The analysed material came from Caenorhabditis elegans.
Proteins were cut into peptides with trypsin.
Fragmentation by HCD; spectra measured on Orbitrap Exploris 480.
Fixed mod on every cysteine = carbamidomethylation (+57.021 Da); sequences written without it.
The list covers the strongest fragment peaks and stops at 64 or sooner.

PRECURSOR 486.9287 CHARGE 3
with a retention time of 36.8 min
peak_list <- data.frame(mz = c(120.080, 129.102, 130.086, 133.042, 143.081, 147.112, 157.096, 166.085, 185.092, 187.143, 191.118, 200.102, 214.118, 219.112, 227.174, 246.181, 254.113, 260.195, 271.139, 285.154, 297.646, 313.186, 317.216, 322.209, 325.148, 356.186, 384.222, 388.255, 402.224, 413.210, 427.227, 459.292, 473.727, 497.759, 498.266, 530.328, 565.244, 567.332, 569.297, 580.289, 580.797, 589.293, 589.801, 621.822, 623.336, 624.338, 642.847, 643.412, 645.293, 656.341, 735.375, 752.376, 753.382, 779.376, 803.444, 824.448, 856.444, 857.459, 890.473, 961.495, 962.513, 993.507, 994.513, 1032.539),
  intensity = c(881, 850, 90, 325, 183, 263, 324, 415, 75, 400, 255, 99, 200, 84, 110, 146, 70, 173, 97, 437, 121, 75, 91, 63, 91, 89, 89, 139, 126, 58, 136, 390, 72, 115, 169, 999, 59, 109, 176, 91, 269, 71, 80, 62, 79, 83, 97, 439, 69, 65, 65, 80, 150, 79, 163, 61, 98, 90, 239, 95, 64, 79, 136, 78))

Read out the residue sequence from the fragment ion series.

Precursor m/z 486.9287 at 3+ works out to 1457.764 Da neutral mass.

Beginning at water plus a proton (19.018), read the y ions from the C-terminus:
y1 147.112: +128.094 = K
y2 246.181: +99.069 = V
y3 317.216: +71.035 = A
y4 388.255: +71.039 = A
y5 459.292: +71.037 = A
y6 530.328: +71.036 = A
y7 643.412: +113.084 = L/I
y8 803.444: +160.032 = C(+57.02)
y9 890.473: +87.029 = S
y10 961.495: +71.022 = A
y11 1032.539: +71.044 = A
Remainder from the last y ion to MH+: 426.23 = an unassigned stretch

b series, read from the N-terminus, beginning at a proton (1.007):
b? 157.096: +156.089 = perhaps R, or G + V (order unknown)
b? 285.154: +128.058 = Q
b? 356.186: +71.032 = A
b? 427.227: +71.041 = A
b? 498.266: +71.039 = A
b? 569.297: +71.031 = A
b? 656.341: +87.044 = S

Combined: {156.089}QAAAASCLAAAAVK. These steps give only the mass of each gap. Leu and Ile weigh the same, so both are written L.

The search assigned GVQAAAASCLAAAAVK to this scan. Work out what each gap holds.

156.089: GV, 156.090 by calculation
Total: 1457.766 Da calculated, 1457.764 Da from the precursor.

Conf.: 0.99
Fragment ions: 530.33 y(6), 129.10 a(2), 643.41 y(7), 285.15 b(3), 459.29 y(5), 133.04 Imm-C(cam), 157.10 b(2), 147.11 y(1), 890.47 y(9), 214.12 int(AAA), 143.08 int(AA), 569.30 b(7), 498.27 b(6), 803.44 y(8), 246.18 y(2), 388.26 y(4), 427.23 b(5), 402.22 y(8)^2, 200.10 int(QA), 642.85 y(14)-18^2, 271.14 int(QAA), 961.50 y(10), 317.22 y(3), 130.09 y(1)-17, 356.19 b(4), 1032.54 y(11), 313.19 int(AAAV), 656.34 b(8), 322.21 y(7)^2